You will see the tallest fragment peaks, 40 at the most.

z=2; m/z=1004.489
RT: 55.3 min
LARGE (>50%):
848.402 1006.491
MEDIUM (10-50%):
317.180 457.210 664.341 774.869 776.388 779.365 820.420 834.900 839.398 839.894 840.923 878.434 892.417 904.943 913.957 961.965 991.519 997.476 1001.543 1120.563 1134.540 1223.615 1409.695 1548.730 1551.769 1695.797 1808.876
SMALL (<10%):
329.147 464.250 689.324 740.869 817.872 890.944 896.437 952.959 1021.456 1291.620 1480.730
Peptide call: AIISTGVGQHQMWAAQFY (prob. 0.85); else anything else (prob. 0.15)
PTMs: none; Calculated monoisotopic mass: 2006.9673 Da; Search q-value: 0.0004; Observed mass: 2006.963 Da; Cleavage: one end was not made by the enzyme; Order not fixed by the main ion series: A1-M12
Fragment ions: 913.957 -> b_17²⁺, 1551.769 -> b_15, 904.943 -> b_17-H2O²⁺, 1808.876 -> b_17-H2O, 1409.695 -> b_13, 776.388 -> b_15²⁺, 457.210 -> y_3, 1223.615 -> b_12, 1480.730 -> b_14, 329.147 -> y_2, 740.869 -> b_14²⁺

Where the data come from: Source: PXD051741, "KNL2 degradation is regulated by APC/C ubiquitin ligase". Sample source (organism): Arabidopsis thaliana. The sample: extract: IgG bead affinity purification, in-gel tryptic digest. Digestion: trypsin. The peptides were measured on maXis.